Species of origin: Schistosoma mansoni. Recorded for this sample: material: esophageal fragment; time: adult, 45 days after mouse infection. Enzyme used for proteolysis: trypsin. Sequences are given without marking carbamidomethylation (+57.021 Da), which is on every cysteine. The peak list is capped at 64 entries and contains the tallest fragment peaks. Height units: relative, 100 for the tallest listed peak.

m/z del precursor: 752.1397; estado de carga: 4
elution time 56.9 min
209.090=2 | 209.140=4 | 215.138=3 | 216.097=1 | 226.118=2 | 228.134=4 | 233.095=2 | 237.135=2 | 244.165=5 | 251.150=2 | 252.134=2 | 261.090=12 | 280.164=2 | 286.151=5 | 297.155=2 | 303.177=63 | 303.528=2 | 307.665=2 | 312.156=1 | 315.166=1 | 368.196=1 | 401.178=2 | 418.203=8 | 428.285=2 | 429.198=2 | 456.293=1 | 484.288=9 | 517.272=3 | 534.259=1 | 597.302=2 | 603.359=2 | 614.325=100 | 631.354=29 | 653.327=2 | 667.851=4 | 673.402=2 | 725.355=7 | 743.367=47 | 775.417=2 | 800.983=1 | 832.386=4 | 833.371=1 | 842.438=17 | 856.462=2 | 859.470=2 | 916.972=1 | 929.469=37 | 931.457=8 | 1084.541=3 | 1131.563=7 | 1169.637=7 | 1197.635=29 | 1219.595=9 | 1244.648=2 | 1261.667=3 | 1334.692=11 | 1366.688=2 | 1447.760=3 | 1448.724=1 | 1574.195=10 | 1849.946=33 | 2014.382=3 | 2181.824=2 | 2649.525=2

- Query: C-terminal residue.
  Arginine, written R.

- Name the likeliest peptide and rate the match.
  1. DRLVFPQNNLHITSVDVQSVEPVDQR, probability 99%

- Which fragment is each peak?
  303.177 (y2), 418.203 (y3), 517.272 (y4), 614.325 (y5), 307.665 (y5(2+)), 743.367 (y6), 842.438 (y7), 929.469 (y8), 484.288 (b4), 631.354 (b5), 856.462 (b7), 1084.541 (b9), 1197.635 (b10), 1334.692 (b11), 667.851 (b11(2+)), 1447.760 (b12), 1849.946 (b16), 286.151 (y2-NH3), 401.178 (y3-NH3), 597.302 (y5-NH3), 725.355 (y6-H2O), 368.196 (b3-NH3), 534.259 (b9-NH3(2+)), 916.972 (b16-NH3(2+)), 456.293 (a4), 603.359 (a5), 1169.637 (a10), 215.138 (int IT), 216.097 (int QS), 226.118 (int PQ), 228.134 (int NL), 251.150 (int LH), 297.155 (int VQS-H2O), 312.156 (int PVD), 315.166 (int VQS)

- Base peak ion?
  m/z 614.325 corresponds to y5, i.e. the last 5 residues (PVDQR), charge 1+.